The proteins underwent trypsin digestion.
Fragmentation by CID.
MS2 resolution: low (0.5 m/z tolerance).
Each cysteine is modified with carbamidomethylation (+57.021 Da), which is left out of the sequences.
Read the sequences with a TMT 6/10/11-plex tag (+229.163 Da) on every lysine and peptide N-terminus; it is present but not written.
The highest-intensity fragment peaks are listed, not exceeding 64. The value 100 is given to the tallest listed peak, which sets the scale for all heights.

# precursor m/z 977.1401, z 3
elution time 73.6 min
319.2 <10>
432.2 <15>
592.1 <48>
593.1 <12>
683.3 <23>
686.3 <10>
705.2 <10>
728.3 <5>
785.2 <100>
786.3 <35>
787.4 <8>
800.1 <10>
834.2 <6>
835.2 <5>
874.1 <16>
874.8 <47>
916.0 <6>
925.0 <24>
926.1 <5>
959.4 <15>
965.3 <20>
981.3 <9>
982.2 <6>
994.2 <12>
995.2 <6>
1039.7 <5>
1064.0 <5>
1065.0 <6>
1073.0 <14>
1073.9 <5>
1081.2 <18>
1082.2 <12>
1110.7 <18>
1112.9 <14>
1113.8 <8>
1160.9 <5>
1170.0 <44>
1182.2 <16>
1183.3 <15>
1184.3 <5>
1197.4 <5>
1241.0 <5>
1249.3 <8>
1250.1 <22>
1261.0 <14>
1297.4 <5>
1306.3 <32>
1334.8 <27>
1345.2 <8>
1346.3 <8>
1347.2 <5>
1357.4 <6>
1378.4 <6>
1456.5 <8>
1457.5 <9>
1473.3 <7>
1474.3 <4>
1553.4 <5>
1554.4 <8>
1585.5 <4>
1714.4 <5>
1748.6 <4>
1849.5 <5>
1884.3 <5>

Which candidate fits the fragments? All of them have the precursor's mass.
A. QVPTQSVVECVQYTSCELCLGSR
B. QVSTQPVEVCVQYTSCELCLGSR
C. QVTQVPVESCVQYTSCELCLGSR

Answer: C, QVTQVPVESCVQYTSCELCLGSR. Matched b and y ion counts: 15 for A, 15 for B and 18 for C.

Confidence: secure
Identified fragments: 785.2 -> b5, 592.1 -> y5, 874.8 -> b13^2, 1170.0 -> b18^2, 786.3 -> b5 13C, 1306.3 -> b20^2, 1334.8 -> b21^2, 925.0 -> b14^2, 1250.1 -> b19^2, 1081.2 -> y9, 1182.2 -> y10, 959.4 -> b15-H2O^2, 432.2 -> y4, 1183.3 -> y10 13C, 1073.0 -> y18^2, 1112.9 -> b17^2, 593.1 -> y5 13C, 1082.2 -> y9 13C, 994.2 -> y8, 705.2 -> y6, 319.2 -> y3, 686.3 -> b4, 1457.5 -> b11 13C, 981.3 -> b7, 1456.5 -> b11, 1473.3 -> y12, 995.2 -> y8 13C, 834.2 -> y7, 916.0 -> b14-H2O^2, 982.2 -> b7 13C, 1357.4 -> b10, 1197.4 -> b9, 1474.3 -> y12 13C